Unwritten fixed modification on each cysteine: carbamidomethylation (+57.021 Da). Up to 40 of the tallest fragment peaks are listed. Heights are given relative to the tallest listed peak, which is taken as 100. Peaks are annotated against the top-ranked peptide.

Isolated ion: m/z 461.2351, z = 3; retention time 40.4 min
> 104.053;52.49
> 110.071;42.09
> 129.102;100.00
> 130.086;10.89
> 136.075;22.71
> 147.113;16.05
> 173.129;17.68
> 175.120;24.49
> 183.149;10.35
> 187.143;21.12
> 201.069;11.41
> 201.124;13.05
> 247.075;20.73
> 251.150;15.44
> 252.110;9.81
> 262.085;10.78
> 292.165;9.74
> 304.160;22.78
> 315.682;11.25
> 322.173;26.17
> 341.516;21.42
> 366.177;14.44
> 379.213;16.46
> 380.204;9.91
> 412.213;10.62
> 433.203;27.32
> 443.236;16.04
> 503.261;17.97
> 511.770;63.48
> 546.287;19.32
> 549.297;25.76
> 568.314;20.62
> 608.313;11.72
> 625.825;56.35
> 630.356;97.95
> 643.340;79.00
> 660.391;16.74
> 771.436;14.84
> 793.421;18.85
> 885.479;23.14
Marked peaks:
- y1, 175.120
- y2, 304.160
- y3, 433.203
- y4, 546.287
- y5, 643.340
- y5^2, 322.173
- y6, 771.436
- y7, 885.479
- y7^2, 443.236
- y8^2, 511.770
- y8^3, 341.516
- y9^2, 568.314
- y9^3, 379.213
- y10^2, 625.825
- b2, 247.075
- y8-NH3^2, 503.261
- int(IH), 251.150
- int(HN), 252.110
- int(DIH), 366.177
- int(HNK), 380.204
- imm M, 104.053
- imm H, 110.071
Candidates:
#1 MDIHNKPIEER [99%]
Modified residues: none
Chemical formula: C58H96N18O19S
Theoretical neutral mass: 1380.6820 Da
Share of listed intensity explained: 58%
Bonds covered: 10 of 10
Protein: Carboxysome shell carbonic anhydrase (JAZ07_23615, A0A9E4T7R7)
Protein positions: 1-11
Neutral mass: 1380.683 Da
Order not fixed by the main ion series: none

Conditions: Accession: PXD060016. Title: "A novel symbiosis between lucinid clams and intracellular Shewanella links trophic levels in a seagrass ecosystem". Sample details: organism: Loripes orbiculatus with symbionts (Candidatus Thiodiazotropha taylori, Shewanella sp.); material: gill tissue; setting: intertidal seagrass sediment. enzyme=trypsin. Measured on Q Exactive HF (HCD).